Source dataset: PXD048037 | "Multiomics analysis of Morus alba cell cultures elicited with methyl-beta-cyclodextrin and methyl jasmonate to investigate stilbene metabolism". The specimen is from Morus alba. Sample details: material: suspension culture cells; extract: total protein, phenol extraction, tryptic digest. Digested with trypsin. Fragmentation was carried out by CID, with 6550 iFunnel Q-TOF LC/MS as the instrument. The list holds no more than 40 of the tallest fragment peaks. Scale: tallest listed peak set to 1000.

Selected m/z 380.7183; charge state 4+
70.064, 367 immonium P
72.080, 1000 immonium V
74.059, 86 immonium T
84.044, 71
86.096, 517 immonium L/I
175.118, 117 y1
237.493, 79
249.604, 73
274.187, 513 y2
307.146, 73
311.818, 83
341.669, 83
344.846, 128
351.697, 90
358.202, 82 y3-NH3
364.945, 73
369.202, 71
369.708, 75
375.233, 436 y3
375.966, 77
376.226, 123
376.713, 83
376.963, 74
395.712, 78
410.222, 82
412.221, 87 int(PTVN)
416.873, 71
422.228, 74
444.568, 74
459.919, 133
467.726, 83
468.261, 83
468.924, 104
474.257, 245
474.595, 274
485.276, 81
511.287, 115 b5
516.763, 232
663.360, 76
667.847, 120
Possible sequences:
1) VPTVNVSVVDLTVR plus a sodium ion in place of a proton (+21.982 Da), site not determined	0.25
Measured neutral mass: 1518.844 Da